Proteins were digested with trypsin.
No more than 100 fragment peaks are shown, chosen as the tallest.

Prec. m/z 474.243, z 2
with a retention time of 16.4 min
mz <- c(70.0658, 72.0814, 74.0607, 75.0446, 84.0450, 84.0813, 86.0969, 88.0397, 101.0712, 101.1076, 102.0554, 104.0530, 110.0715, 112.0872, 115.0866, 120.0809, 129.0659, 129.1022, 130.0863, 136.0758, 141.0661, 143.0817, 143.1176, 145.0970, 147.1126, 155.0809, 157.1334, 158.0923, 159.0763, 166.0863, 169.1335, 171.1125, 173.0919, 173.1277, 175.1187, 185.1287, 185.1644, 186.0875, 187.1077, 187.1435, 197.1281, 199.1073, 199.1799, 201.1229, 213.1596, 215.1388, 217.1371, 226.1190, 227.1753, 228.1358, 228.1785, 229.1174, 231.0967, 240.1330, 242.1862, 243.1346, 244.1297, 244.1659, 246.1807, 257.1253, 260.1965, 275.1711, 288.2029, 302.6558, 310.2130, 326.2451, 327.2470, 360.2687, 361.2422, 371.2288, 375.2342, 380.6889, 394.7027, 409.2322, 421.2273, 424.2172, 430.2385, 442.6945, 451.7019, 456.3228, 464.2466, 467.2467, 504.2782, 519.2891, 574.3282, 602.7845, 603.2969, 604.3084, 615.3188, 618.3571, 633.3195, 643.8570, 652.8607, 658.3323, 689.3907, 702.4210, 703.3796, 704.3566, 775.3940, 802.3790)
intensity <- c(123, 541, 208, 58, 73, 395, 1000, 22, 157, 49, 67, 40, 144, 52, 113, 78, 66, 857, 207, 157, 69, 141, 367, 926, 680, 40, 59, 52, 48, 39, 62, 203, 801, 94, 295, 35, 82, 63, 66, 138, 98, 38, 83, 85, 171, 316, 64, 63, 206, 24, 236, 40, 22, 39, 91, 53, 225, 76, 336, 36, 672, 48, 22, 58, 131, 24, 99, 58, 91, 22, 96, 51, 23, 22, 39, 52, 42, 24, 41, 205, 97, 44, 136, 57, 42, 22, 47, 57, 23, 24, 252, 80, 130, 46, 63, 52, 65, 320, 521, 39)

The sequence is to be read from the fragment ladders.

The precursor's neutral mass is 946.471 Da, given m/z 474.243 and charge 2+.

Here is the y series, read from the C-terminus and starting from water plus a proton (19.018):
y1 175.1187: +156.1009 = R
y2 288.2029: +113.0842 = L/I
y3 375.2342: +87.0313 = S
y4 504.2782: +129.0440 = E
y5 633.3195: +129.0413 = E
y6 704.3566: +71.0371 = A
y7 775.3940: +71.0374 = A
Difference between MH+ and the last y ion: 172.08 = a gap that may be A + T (this step gives no order)

From a start of one proton (1.007), the b ions read from the N-terminal end:
b2 173.0919: +172.0846 = a gap that may be A + T (this step gives no order)
b3 244.1297: +71.0378 = A

Result: [172.0846 Da]AAEESLR, incomplete where a mass is shown. Mass does not tell L from I, so L stands for either.

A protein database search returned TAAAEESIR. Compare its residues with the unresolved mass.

172.0846 Da is TA, whose residues add up to 172.085.
Its calculated mass is 946.472 Da, and the precursor gives 946.471.

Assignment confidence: 99%
Assignments: 74.0607: a1; 84.0450: imm. E-H2O; 86.0969: imm. L/I; 102.0554: imm. E; 112.0872: imm. R-NH3; 145.0970: a2; 155.0809: b2-H2O; 158.0923: y1-NH3; 173.0919: b2; 175.1187: y1; 226.1190: b3-H2O; 244.1297: b3; 288.2029: y2; 375.2342: y3; 504.2782: y4; 633.3195: y5; 704.3566: y6; 775.3940: y7